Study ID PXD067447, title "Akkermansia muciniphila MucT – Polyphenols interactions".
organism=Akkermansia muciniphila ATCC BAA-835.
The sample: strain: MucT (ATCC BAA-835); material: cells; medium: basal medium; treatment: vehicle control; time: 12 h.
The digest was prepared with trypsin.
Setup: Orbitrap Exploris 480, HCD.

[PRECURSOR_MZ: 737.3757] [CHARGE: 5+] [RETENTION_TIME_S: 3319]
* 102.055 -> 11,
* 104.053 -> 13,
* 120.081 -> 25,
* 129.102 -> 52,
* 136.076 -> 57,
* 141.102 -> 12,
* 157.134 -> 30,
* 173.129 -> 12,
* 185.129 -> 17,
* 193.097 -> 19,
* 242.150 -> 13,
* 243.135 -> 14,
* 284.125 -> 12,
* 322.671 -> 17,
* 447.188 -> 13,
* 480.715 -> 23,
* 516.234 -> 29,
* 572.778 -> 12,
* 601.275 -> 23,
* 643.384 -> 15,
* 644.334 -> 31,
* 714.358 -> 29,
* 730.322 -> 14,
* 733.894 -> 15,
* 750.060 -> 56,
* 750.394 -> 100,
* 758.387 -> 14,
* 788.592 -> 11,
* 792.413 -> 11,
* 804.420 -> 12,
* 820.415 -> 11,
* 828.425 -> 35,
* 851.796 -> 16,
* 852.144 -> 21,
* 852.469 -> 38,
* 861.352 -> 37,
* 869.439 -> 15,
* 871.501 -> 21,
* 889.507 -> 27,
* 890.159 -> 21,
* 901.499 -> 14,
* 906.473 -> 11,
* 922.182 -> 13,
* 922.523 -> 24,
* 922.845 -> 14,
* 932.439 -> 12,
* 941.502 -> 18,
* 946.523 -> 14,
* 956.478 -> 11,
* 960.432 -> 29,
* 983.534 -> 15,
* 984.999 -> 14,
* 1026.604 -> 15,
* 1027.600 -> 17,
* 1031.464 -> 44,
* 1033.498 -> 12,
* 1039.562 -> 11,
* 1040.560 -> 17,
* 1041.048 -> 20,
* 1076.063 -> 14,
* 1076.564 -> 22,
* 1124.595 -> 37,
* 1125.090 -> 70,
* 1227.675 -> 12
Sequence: ETRPDMMVALAGYPADYVEAFKEAGVDIFIHVK (0.90)
Explained intensity: 57%
Bonds covered: 14 of 32
Protein match: Methylmalonyl-CoA mutase (Amuc_1984, B2UNS9)
Protein positions: 636-668
Stretches of unproven order: E1-M6, A11-G12, D16-Y17, V18-K22, E23-A24, G25-V26, D27-I28, F29-K33
Marked peaks: 102.055 a1+, 104.053 immonium M, 120.081 immonium F, 129.102 y1-H2O+, 136.076 immonium Y, 242.150 LAG internal, 284.125 PAD internal, 447.188 YPAD internal, 480.715 b8++, 516.234 b9++, 572.778 b10++, 643.384 y5+, 730.322 b6+, 750.060 y20+++, 750.394 y20+++ iso1, 804.420 y21+++, 861.352 b7+, 871.501 y7+, 901.499 y16++, 932.439 b17-H2O++, 941.502 y26+++, 960.432 b8+, 1027.600 y9+, 1031.464 b9+, 1040.560 y18++, 1076.063 y19++, 1076.564 y19++ iso1, 1124.595 y20++, 1125.090 y20++ iso1, 1227.675 y11+